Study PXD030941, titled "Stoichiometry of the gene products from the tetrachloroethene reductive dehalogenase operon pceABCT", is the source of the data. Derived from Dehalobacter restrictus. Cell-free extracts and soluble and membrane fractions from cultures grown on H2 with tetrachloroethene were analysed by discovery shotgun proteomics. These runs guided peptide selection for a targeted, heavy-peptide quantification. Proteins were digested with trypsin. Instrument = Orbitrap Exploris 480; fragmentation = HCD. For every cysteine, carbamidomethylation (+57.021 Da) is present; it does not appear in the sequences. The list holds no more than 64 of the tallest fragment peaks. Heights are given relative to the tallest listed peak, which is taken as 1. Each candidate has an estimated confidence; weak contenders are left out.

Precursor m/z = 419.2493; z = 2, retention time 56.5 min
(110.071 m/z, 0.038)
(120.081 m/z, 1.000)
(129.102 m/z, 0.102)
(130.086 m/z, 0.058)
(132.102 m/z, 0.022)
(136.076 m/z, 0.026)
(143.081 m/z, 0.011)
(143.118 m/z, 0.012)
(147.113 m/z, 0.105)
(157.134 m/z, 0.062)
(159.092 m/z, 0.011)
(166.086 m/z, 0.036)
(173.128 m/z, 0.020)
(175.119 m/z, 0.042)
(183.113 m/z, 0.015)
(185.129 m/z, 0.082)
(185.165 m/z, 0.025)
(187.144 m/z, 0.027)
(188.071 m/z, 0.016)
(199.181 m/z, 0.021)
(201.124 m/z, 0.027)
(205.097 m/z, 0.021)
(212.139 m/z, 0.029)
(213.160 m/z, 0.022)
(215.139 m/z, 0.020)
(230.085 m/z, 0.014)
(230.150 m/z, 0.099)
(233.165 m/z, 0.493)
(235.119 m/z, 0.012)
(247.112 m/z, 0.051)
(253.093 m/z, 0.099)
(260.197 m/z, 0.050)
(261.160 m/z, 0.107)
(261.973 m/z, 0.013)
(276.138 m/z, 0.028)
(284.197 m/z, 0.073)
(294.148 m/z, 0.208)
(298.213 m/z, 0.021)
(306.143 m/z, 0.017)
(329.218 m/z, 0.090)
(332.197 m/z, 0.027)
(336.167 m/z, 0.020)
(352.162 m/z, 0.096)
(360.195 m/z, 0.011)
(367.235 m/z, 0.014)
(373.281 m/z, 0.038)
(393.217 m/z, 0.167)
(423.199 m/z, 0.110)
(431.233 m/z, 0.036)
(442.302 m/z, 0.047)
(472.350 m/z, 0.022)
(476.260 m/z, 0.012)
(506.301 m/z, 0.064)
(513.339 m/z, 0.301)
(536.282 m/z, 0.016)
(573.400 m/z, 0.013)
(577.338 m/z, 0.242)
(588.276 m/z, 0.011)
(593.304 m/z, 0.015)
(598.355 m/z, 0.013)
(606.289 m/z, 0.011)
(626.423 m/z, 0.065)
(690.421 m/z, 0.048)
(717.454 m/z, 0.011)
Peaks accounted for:
mz,ion
147.113,y1
294.148,y2
393.217,y3
506.301,y4
577.338,y5
690.421,y6
261.160,b2
332.197,b3
129.102,y1-H2O
130.086,y1-NH3
230.150,y2-CH4SO
276.138,y2-H2O
329.218,y3-CH4SO
442.302,y4-CH4SO
513.339,y5-CH4SO
626.423,y6-CH4SO
233.165,a2
157.134,int. LA-CO
185.129,int. LA
185.165,int. IV-CO
213.160,int. IV
247.112,int. VM(ox)
284.197,int. AIV
298.213,int. LAI
360.195,int. IVM(ox)
431.233,int. AIVM(ox)
120.081,Imm-F
Hits:
1. FLAIVM(ox)K (confidence 99%)
Mass error: +1.3 ppm
Bond coverage: 6 of 6
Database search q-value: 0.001
Taxon: Dehalobacter restrictus
Apparently also in the isolation window: DHVAIGSTVLLK, 3+, precursor 418.25. Ions: b2 253.093, y2 260.197, b3 352.162, y3 373.281, b4 423.199, y4 472.350, b5 536.282, y5 573.400, b6 593.304, y7 717.454